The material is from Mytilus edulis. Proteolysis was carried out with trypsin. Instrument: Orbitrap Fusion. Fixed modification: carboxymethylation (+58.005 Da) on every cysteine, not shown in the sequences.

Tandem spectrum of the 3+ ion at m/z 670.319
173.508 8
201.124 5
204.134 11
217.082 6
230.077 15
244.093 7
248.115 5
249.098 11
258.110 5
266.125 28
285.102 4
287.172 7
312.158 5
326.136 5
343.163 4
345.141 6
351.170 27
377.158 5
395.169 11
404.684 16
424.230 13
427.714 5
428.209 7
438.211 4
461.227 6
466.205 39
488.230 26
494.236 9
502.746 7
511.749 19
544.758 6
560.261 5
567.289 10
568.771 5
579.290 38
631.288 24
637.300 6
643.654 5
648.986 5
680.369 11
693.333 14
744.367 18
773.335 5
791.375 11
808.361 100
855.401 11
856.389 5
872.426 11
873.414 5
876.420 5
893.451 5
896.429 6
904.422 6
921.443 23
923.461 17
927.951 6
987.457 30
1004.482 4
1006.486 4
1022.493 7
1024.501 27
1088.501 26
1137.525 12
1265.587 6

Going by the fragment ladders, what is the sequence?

The precursor ion at m/z 670.319 carries charge 3+, so its neutral mass is 2007.935 Da.

Stepping through the y ions from the C-terminus, beginning from water plus a proton (19.018):
y2 204.134: +185.116 = a mass that would fit G + K
y3 351.170: +147.036 = M(+15.99)
y4 488.230: +137.060 = H
y5 631.288: +143.058 = E(+14.02)
y6 744.367: +113.079 = L/I
y7 872.426: +128.059 = Q
y8 987.457: +115.031 = D
y9 1088.501: +101.044 = T
Going from the last y ion to the whole peptide (MH+): 920.44 = an unread stretch

The b series goes from the N-terminus, and its starting value is a proton (1.007):
b2 266.125: +265.118 = a mass that would fit H + Q
b3 395.169: +129.044 = E
b4 466.205: +71.036 = A
b5 579.290: +113.085 = L/I
b6 693.333: +114.043 = N
b7 808.361: +115.028 = D
b8 921.443: +113.082 = L/I
b9 1022.493: +101.050 = T
b10 1137.525: +115.032 = D
b11 1265.587: +128.062 = Q

Together the steps give <265.118>EALNDLTDQLE(me)HM(ox)<185.116>, with each open stretch written as its mass. Leu and Ile weigh the same, so both are written L.

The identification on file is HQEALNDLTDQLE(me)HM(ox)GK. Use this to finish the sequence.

The gap of 265.118 is HQ, calculated 265.117.
The gap of 185.116 is GK, calculated 185.116.
Calculated mass 2007.932 Da; observed 2007.935 Da.

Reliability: 90%
Peaks accounted for:
  808.361 b7
  466.205 b4
  579.290 b5
  987.457 y8
  266.125 b2
  1024.501 y9-CH4SO
  351.170 y3
  1088.501 y9
  488.230 y4
  631.288 y5
  921.443 b8
  511.749 b9^2+
  744.367 y6
  923.461 y8-CH4SO
  404.684 b7^2+
  230.077 int ND
  693.333 b6
  424.230 y4-CH4SO
  1137.525 b10
  395.169 b3
  680.369 y6-CH4SO
  249.098 b2-NH3
  855.401 y7-NH3
  204.134 y2
  872.426 y7
  567.289 y5-CH4SO
  494.236 y8^2+
  287.172 y3-CH4SO
  428.209 y7-NH3^2+
  244.093 int DQ
  502.746 b9-H2O^2+
  1022.493 b9
  904.422 b8-NH3
  1265.587 b11
  544.758 y9^2+
  345.141 int TDQ
  217.082 int TD
  461.227 b8^2+
  377.158 b3-H2O
  248.115 b2-H2O
  648.986 parent-CH4SO^3+
  427.714 y7-H2O^2+
  893.451 a8
  258.110 int QE
  560.261 b10-H2O^2+
  343.163 int LND
  1004.482 b9-H2O
  438.211 a4
  285.102 int HM(ox)